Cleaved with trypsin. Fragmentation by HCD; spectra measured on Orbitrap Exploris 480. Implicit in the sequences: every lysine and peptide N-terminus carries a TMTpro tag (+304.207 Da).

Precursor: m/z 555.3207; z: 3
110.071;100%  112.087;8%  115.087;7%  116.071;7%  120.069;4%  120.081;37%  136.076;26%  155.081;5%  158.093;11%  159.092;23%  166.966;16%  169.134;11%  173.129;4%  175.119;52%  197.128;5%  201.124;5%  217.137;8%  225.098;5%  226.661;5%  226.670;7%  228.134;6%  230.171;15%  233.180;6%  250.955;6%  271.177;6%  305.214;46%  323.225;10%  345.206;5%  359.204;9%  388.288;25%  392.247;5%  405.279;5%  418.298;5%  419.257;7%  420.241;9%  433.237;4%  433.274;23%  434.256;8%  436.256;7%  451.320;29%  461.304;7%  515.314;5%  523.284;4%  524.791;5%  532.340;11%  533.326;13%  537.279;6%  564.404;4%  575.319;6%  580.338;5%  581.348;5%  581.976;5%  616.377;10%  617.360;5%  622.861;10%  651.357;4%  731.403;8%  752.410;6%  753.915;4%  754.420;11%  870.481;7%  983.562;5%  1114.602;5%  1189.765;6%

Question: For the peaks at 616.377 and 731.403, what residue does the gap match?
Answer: Gap 115.026: aspartate (D), residue mass 115.027.

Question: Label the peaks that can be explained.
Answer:
175.119 y1
616.377 y5
731.403 y6
622.861 y10²⁺
420.241 b1
533.326 b2
524.791 b6²⁺
575.319 b7²⁺
158.093 y1-NH3
271.177 y2-NH3
870.481 y7-NH3
983.562 y8-NH3
1114.602 y9-NH3
515.314 b2-H2O
392.247 a1
112.087 R-NH3 immonium
305.214 tag ion

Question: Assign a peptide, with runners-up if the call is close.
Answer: DLMLRDTLNIR
Assignment confidence: near certain

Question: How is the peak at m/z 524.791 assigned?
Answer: The m/z 524.791 peak is b6²⁺, meaning the first 6 residues (DLMLRD), charge 2+.

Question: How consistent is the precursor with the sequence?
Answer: Compared with the calculated m/z (555.3210), the error amounts to -0.5 ppm.

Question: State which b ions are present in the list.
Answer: b1, b2, b6 and b7.

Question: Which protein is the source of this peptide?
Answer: Protein polybromo-1 (PBRM1, Q86U86), residues 1671 to 1681.